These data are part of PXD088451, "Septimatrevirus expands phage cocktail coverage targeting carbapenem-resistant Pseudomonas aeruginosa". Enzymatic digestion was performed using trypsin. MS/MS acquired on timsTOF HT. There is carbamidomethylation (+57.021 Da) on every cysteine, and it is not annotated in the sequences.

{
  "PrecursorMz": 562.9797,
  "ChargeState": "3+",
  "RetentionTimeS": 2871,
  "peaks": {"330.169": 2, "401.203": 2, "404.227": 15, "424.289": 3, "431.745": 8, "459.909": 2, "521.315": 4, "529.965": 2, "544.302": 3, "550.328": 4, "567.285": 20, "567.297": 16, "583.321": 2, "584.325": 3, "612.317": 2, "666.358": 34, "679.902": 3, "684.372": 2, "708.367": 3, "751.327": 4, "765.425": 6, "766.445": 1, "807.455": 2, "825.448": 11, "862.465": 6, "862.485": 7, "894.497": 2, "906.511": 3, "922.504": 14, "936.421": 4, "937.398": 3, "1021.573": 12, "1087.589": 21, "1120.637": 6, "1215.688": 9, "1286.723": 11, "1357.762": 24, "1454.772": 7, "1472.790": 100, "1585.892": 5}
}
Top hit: TLDAAKPGAPVVYAGTR
Estimated confidence: 99%
Alternatives: none found
PTMs: none
Chemical formula: C75H123N21O23
Mass error: +4.3 ppm
Backbone bonds with an ion: 11 of 16
Observed mass: 1685.917 Da
Identified fragments: 330.169 = b3, 401.203 = b4, 404.227 = y4, 431.745 = y8++, 544.302 = y11++, 567.285 = y5, 666.358 = y6, 765.425 = y7, 825.448 = b9, 862.485 = y8, 922.504 = b10, 1021.573 = b11, 1087.589 = y11, 1120.637 = b12, 1215.688 = y12, 1286.723 = y13, 1357.762 = y14, 1454.772 = y15-H2O, 1472.790 = y15, 1585.892 = y16